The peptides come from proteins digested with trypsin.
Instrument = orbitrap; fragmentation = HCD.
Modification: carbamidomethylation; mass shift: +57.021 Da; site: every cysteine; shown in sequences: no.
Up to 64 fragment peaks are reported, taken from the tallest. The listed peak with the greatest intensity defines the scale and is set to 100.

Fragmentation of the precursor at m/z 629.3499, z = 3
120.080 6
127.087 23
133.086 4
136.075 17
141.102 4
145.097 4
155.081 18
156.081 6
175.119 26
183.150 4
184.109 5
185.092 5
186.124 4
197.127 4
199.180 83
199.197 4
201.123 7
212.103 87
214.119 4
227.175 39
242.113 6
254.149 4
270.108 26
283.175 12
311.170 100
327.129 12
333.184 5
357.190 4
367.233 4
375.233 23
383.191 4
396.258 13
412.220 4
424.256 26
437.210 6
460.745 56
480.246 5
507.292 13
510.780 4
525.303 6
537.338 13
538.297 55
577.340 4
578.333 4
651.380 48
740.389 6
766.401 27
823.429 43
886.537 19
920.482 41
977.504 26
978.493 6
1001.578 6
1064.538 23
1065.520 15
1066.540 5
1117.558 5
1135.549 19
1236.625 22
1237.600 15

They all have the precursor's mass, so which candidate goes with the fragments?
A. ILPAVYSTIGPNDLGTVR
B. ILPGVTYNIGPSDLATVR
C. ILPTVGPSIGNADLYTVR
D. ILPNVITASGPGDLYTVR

ILPNVITASGPGDLYTVR, choice D. Matched b and y ions: 3 for A, 3 for B, 6 for C and 14 for D.

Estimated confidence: secure, 99%
Peak labels:
internal-GP-CO: 127.087
imm. Y: 136.075
internal-GP: 155.081
y(1): 175.119
internal-PN-CO: 184.109
internal-NV-CO: 186.124
a(2): 199.180
internal-TV: 201.123
internal-PN: 212.103
internal-NV: 214.119
b(2): 227.175
internal-SGP: 242.113
internal-PGD: 270.108
internal-PNV: 311.170
internal-GPGD: 327.129
y(3): 375.233
internal-PGDL: 383.191
y(7)(2+): 412.220
internal-LPNV: 424.256
y(8)(2+): 460.745
y(9)-H2O(2+): 480.246
internal-PNVIT: 525.303
b(5): 537.338
y(4): 538.297
y(5): 651.380
y(6): 766.401
y(7): 823.429
y(8): 920.482
y(9): 977.504
y(10): 1064.538
y(11)-H2O: 1117.558
y(12): 1236.625